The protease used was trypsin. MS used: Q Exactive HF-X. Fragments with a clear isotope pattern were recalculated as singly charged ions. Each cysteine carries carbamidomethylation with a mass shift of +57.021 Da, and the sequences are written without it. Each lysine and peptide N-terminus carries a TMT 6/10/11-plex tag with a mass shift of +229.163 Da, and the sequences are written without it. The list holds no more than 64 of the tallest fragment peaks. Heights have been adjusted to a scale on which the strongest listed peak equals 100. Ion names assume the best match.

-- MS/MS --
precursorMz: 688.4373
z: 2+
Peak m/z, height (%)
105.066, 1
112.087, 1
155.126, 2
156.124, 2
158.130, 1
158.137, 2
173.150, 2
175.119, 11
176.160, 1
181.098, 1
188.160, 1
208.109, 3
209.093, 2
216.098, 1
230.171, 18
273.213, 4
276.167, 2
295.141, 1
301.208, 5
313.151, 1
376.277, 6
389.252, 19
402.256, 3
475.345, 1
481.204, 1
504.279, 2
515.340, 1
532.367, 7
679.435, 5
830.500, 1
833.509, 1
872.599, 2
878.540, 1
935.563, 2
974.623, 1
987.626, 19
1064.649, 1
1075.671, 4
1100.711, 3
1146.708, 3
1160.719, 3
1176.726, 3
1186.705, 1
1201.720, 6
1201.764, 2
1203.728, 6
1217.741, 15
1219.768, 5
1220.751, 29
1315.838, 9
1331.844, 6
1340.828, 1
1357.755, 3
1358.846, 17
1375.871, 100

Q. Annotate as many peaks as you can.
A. y1 +R = 175.119 | y2 +T = 276.167 | y3 +I = 389.252 | y4 +D = 504.279 | y6 +LK = 974.623 | y7 +T = 1075.671 | b1 +A = 301.208 | b2 +T = 402.256 | b3 +L = 515.340 | b4 +K = 872.599 | b5 +D = 987.626 | b6 +I = 1100.711 | b7 +T = 1201.764 | a1 = 273.213 | prec-H2O++ = 679.435 | prec = 1375.871 | R-NH3 immonium = 112.087 | whole tag = 230.171

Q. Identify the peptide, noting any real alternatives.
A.
* ATLKDITR (confidence 0.99)

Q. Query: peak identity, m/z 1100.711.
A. m/z 1100.711 is due to b6, that is, the first 6 residues (ATLKDI), charge 1+.